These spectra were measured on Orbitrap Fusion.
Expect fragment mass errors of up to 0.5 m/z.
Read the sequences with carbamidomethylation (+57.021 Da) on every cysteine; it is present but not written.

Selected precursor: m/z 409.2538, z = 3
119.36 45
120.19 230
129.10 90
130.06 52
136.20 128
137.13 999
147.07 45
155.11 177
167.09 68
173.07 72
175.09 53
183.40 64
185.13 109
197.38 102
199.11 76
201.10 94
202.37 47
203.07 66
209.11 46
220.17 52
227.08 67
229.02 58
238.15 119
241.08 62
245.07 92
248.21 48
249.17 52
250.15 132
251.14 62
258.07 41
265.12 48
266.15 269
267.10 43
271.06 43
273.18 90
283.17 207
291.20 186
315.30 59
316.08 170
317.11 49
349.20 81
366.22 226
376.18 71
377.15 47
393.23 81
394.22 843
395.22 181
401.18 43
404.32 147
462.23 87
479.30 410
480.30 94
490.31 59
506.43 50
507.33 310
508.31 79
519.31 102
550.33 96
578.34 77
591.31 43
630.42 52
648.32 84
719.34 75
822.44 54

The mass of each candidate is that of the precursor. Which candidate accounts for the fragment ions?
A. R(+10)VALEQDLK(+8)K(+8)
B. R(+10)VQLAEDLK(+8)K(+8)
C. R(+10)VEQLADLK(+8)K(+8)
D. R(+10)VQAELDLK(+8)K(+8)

The answer is B.

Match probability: 0.99
Fragment ions:
137.13 → y(1)-H2O
394.22 → b(3)
479.30 → a(4)
507.33 → b(4)
266.15 → b(2)
366.22 → a(3)
291.20 → y(2)
395.22 → b(3) isotope
155.11 → y(1)
404.32 → y(3)
238.15 → a(2)
519.31 → y(4)
273.18 → y(2)-H2O
648.32 → y(5)
508.31 → b(4) isotope
578.34 → b(5)
719.34 → y(6)
376.18 → b(3)-H2O
490.31 → b(4)-NH3
822.44 → b(7)
249.17 → b(2)-NH3
248.21 → b(2)-H2O